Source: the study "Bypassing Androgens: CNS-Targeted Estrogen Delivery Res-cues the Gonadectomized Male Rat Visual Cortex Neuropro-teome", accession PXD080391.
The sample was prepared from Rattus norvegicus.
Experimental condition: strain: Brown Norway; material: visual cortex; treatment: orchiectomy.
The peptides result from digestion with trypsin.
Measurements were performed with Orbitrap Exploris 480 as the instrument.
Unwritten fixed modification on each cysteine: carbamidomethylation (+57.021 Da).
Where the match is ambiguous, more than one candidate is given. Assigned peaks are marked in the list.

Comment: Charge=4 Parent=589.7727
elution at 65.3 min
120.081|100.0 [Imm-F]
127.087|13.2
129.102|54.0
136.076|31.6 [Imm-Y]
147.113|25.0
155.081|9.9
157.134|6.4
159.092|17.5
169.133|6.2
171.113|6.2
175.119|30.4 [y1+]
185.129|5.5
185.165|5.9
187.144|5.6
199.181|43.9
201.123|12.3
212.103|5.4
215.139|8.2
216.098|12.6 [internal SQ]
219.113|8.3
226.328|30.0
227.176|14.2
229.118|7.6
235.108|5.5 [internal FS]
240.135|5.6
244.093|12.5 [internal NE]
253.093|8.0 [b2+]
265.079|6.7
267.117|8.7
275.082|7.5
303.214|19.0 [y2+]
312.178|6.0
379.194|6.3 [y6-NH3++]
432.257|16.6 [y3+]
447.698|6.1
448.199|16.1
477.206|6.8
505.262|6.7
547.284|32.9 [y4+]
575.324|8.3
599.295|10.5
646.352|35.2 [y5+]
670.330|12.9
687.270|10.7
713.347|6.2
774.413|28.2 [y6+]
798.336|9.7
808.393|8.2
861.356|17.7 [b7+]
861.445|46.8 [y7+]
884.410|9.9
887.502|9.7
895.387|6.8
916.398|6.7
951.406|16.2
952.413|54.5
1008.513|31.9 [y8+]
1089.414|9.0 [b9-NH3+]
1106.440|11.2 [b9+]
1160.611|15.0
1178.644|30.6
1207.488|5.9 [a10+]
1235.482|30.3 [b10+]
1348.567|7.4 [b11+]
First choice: HDKYMADMNELFSQVDEKR
P(correct): 0.99
Mods: none
Error: -0.3 ppm
Explained intensity: 47%
Cleavages seen: 12 of 18
Taxon: Rattus norvegicus
Measured neutral mass: 2355.062 Da
Stretches of unproven order: H1-D2, K3-D7, M8-N9